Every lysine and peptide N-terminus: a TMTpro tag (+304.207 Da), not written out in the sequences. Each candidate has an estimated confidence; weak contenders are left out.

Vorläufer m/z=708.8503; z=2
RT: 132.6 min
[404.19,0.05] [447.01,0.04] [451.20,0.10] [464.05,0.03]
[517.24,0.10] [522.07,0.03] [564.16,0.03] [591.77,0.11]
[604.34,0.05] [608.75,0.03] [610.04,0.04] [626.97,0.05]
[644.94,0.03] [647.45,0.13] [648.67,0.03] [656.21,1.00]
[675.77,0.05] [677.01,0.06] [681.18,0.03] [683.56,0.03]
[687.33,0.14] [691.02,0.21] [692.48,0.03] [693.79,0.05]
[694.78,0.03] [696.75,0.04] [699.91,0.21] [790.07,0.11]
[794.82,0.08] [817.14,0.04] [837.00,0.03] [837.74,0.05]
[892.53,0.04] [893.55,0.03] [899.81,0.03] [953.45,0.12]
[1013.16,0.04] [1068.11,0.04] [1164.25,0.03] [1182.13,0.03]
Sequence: VISWYDNES
Certainty: confident
Chemical formula: C58[13C]7H94N12[15N]2O21
Monoisotopic mass: 1415.6894 Da
Error: -2.3 ppm
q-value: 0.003
Specificity: one end was not made by the enzyme
Residues the ladder does not order: D6-S9
Peak identities: 404.19 -> b(1), 447.01 -> y(4)-NH3, 464.05 -> y(4), 517.24 -> b(2), 604.34 -> b(3), 610.04 -> y(5)-NH3, 626.97 -> y(5), 699.91 -> p-H2O^2, 790.07 -> b(4), 953.45 -> b(5), 1013.16 -> y(8)

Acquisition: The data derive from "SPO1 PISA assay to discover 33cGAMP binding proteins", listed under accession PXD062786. In terms of species, the sample is from Bacillus phage SPO1. Recorded for this sample: material: phage-infected cell lysate; extract: soluble protein after heat treatment (PISA); multiplexed conditions: buffer control, 3′3′-cGAMP 200 µM, 3′3′-cGG 200 µM; heat gradient 48–58 °C. Proteins were proteolysed with trypsin. Acquisition: CID on Orbitrap Eclipse. Fragment m/z values are accurate only to about 0.5.